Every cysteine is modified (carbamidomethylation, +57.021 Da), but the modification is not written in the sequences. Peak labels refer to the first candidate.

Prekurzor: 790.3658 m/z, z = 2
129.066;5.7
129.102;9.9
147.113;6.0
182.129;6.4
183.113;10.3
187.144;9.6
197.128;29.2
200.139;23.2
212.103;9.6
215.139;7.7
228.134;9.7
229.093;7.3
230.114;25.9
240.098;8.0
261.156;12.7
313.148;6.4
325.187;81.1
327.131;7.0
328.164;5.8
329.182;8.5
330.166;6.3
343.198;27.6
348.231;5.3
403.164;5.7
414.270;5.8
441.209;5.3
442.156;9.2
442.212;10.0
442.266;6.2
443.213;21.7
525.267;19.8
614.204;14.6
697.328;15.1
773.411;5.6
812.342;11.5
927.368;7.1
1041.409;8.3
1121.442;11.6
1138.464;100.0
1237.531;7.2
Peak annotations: y1-H2O+ 129.10, y1+ 147.11, a2+ 187.14, b2-H2O+ 197.13, int(QV-CO) 200.14, int(PN) 212.10, b2+ 215.14, int(QV) 228.13, int(TQ) 230.11, y2+ 261.16, b3-H2O+ 325.19, int(PND) 327.13, int(TQV) 329.18, b3+ 343.20, a4+ 414.27, int(PNDD) 442.16, b4+ 442.27, y4+ 525.27, int(PNDDGD) 614.20, y7+ 812.34, y8+ 927.37, y9+ 1041.41, y10-NH3+ 1121.44, y10+ 1138.46, y11+ 1237.53
What it could be:
1. ITQVPNDDGDTYNK [99%]
Theoretical neutral mass: 1578.7162 Da; Mass error: +0.5 ppm; Matched intensity: 79%; Bond coverage: 9 of 13; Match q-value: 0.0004; Observed mass: 1578.717 Da; Residues whose order the peaks leave open: I1-T2, D8-D10, T11-Y12

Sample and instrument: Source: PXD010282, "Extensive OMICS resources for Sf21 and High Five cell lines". Species listed for the study: Spodoptera frugiperda and Trichoplusia ni. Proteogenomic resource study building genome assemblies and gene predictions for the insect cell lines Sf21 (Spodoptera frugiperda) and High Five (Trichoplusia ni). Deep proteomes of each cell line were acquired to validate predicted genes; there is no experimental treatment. Experimental condition: strain: Sf21; material: cells; extract: tryptic peptides, high pH reversed-phase prefractionated; method: MaxQuant Andromeda peak list, HCD FTMS. Digestion: trypsin. These are deconvoluted peaks, so an ion of higher charge, the precursor included, can appear at its 1+ m/z.